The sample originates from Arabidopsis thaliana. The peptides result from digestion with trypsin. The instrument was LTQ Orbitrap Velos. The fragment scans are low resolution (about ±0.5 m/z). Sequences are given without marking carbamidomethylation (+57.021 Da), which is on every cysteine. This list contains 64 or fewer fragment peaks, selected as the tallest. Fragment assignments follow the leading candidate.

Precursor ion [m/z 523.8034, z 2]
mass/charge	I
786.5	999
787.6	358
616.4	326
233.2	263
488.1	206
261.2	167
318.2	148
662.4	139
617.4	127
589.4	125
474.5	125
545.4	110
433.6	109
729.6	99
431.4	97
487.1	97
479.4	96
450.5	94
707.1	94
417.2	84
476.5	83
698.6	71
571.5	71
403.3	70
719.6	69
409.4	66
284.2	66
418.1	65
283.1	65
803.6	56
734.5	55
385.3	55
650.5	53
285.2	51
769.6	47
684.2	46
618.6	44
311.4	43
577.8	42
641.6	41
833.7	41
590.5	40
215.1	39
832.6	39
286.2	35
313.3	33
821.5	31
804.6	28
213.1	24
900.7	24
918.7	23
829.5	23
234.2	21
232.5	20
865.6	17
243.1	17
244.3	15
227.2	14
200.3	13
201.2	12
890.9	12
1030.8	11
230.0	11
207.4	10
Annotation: 417.2 -> y4, 545.4 -> y5 +Q, 616.4 -> y6 +A, 786.5 -> y8 +GL, 450.5 -> y9++ +I, 431.4 -> b4, 900.7 -> b9, 233.2 -> a2, 403.3 -> a4, 261.2 -> y2 or b2, 318.2 -> y3 or b3, 729.6 -> y7 or b7, 617.4 -> y6 isotope, 787.6 -> y8 isotope
Best candidate: FIGLAQVGNK, very strong
Theoretical neutral mass: 1045.5920 Da
Precursor mass error: +0.2 ppm
Matched intensity: 53%
Cleavages seen: 6 of 9